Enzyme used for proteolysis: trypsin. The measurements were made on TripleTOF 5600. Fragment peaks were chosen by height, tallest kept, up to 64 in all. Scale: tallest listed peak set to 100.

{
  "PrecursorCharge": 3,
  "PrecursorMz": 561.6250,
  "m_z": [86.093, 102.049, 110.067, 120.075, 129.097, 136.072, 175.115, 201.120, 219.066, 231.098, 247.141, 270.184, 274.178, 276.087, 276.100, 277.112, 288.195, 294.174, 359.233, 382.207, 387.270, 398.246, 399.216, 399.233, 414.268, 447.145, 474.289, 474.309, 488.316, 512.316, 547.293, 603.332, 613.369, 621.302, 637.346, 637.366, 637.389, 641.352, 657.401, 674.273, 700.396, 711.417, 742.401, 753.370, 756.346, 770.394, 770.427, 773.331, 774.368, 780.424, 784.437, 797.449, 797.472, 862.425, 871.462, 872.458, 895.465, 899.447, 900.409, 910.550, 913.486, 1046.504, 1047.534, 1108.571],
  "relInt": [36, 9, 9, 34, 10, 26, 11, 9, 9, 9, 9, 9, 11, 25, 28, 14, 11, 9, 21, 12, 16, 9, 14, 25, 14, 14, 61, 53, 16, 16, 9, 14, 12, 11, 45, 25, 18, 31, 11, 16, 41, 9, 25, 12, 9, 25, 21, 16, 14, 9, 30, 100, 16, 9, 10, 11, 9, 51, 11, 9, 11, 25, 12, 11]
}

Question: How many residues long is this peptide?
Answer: Residue count: 13.

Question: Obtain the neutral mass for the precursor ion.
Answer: By the relation M = (m/z − 1.00728) × 3, M is 1681.853 Da.

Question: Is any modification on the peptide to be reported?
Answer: The answer is no.

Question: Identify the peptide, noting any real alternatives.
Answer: LRELEEEFYSLVR
P(correct): 99%

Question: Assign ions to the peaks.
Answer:
474.309 y4
899.447 b7
641.352 b5
784.437 y6
637.366 y5
770.394 b6
1046.504 b8
399.233 b3
387.270 y3
512.316 b4
613.369 a5
382.207 b3-NH3
753.370 b6-NH3
913.486 y7
895.465 y7-H2O

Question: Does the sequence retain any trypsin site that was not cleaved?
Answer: 1, after R2.

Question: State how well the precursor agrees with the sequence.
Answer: The calculated value is m/z 561.6298, and the resulting error is -8.5 ppm.